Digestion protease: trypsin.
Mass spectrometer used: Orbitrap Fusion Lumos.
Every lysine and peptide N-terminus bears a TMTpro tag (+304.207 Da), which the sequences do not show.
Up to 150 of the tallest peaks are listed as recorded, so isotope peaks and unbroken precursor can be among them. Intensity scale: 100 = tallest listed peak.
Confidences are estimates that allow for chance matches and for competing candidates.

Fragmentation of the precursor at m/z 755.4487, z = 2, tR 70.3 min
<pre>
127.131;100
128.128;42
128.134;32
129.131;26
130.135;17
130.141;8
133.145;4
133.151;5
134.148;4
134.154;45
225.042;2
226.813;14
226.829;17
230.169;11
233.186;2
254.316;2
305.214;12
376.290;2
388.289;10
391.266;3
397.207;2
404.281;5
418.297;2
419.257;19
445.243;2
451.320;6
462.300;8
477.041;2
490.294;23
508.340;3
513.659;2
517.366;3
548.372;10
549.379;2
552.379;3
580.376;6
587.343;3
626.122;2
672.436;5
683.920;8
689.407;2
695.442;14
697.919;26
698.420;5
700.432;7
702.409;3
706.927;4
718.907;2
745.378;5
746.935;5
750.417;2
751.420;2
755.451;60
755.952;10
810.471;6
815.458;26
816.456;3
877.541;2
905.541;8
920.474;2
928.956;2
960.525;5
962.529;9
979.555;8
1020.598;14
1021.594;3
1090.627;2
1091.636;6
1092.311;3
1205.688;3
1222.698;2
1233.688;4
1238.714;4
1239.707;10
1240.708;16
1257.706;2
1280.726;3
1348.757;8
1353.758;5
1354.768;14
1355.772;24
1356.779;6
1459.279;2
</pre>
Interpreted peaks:
127.13	reporter
128.13	reporter
128.13	reporter
129.13	reporter
130.14	reporter
130.14	reporter
133.15	reporter
133.15	reporter
134.15	reporter
134.15	reporter
305.21	tag ion
391.27	a1
397.21	APLD internal
419.26	b1
462.30	a2
490.29	b2
548.37	y2
549.38	y2 isotope
552.38	FK-CO internal
580.38	FK internal
587.34	b3
672.44	a4
689.41	b7-NH3++
695.44	y3
697.92	b7++
698.42	b7++ isotope
700.43	b4
746.94	precursor-NH3++
755.45	precursor++
755.95	precursor++ isotope
810.47	y4
815.46	b5
816.46	b5 isotope
905.54	y5-H2O
962.53	b6
1020.60	y6
1021.59	y6 isotope
1091.64	y7
Peptide call: NAPLDFKP
ID confidence: confident
Formula: C58[13C]14H114N12[15N]4O18
Share of listed intensity explained: 71%
Cleavages seen: 7 of 7
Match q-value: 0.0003
Precursor neutral mass: 1508.883 Da